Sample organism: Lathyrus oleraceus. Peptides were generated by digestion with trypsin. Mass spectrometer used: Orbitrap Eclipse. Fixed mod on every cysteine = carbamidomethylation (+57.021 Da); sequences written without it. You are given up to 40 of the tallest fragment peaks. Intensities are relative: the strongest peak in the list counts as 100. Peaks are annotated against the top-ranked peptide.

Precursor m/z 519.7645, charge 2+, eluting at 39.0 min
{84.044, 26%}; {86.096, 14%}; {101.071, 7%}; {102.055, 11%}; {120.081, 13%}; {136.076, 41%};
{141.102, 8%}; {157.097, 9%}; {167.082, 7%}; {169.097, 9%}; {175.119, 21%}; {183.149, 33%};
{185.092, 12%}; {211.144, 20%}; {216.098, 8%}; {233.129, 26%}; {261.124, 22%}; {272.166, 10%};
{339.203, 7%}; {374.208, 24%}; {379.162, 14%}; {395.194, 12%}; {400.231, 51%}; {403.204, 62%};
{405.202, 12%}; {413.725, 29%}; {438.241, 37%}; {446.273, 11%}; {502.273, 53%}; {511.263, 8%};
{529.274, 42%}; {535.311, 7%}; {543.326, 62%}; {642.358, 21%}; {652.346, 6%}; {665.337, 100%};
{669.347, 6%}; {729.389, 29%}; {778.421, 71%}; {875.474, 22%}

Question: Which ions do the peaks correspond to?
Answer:
y1 175.119
y3 400.231
y4 529.274
y5 642.358
y6 729.389
y7²⁺ 413.725
y4-H2O 511.263
b4-H2O 379.162
a1 84.044
a2 185.092
Imm-L/I 86.096
Imm-Q 101.071
Imm-E 102.055

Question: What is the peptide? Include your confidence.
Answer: {"(pyro)-QTPSIEPQR": 0.99}
Probably co-isolated: YPLYVGGNR [z=2] - b2 261.124, b3 374.208, y4 403.204, y5 502.273, y6 665.337, y7 778.421, y8 875.474